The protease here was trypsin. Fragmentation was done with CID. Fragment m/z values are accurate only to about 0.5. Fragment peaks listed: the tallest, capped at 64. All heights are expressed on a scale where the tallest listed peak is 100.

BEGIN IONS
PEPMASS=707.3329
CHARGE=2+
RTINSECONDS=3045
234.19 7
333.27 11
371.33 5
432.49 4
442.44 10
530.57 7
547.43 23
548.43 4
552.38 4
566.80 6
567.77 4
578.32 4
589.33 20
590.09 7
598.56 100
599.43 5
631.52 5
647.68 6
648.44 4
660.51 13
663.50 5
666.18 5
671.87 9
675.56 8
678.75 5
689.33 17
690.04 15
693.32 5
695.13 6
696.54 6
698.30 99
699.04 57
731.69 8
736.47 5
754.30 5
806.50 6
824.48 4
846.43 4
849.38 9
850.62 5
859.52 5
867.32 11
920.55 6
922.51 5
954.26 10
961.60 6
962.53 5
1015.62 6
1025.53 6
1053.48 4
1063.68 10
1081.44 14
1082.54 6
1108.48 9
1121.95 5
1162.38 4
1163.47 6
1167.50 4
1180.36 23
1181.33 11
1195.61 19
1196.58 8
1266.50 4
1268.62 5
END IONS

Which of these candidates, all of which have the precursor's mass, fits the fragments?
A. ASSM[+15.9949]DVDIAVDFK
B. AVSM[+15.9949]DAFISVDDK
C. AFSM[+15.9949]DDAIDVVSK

Answer: C

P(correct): 0.99
Matched peaks: {"234.19": "y2", "333.27": "y3", "432.49": "y4", "547.43": "y5", "548.43": "y5+i", "589.33": "y11-H2O(2+)", "598.56": "y11(2+)", "660.51": "y6", "671.87": "y12(2+)", "698.30": "precursor-H2O(2+)", "754.30": "b7", "846.43": "y8", "849.38": "b8-H2O", "867.32": "b8", "961.60": "y9", "962.53": "y9+i", "1053.48": "a10", "1063.68": "b10-H2O", "1081.44": "b10", "1082.54": "b10+i", "1108.48": "y10", "1180.36": "b11", "1181.33": "b11+i", "1195.61": "y11", "1196.58": "y11+i"}